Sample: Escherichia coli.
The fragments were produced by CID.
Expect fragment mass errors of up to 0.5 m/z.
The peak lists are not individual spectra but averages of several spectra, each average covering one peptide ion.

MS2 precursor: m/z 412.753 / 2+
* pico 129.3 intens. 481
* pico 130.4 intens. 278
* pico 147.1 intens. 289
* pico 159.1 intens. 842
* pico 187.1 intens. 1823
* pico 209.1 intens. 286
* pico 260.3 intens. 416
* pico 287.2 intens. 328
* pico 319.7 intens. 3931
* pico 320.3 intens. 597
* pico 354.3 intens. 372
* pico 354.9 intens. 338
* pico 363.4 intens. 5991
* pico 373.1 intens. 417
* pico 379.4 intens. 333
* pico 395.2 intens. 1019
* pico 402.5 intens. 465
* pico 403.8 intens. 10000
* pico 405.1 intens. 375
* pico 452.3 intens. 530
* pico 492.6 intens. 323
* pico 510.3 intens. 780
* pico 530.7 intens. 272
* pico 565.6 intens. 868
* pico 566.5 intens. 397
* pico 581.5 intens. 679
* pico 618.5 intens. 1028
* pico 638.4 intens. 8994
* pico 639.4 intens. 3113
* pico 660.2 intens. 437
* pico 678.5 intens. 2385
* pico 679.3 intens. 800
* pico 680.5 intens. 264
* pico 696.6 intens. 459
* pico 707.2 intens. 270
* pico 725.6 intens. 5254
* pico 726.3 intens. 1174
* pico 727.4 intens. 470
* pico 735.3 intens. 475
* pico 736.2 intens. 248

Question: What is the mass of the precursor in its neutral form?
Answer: Computed: 823.491 Da. Method: (m/z − 1.00728) × 2.

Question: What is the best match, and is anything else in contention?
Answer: {"VSGAHLIK": 0.99}

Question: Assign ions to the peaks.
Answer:
| m/z | ion |
|---|---|
| 129.3 | y1-18 |
| 147.1 | y1 |
| 159.1 | a2 |
| 187.1 | b2 |
| 260.3 | y2 |
| 287.2 | a4 |
| 319.7 | y6^2 |
| 363.4 | y7^2 |
| 403.8 | prec-18^2 |
| 452.3 | b5 |
| 510.3 | y4 |
| 565.6 | b6 |
| 566.5 | b6 isotope |
| 581.5 | y5 |
| 638.4 | y6 |
| 639.4 | y6 isotope |
| 678.5 | b7 |
| 725.6 | y7 |

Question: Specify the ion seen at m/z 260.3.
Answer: Ion y2 is the peak at m/z 260.3: the last 2 residues (IK), charge 1+.

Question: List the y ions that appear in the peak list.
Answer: y1, y2, y4, y5, y6 and y7.

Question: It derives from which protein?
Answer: D-erythrose-4-phosphate dehydrogenase (epd, P0A9B6), residues 304 to 311.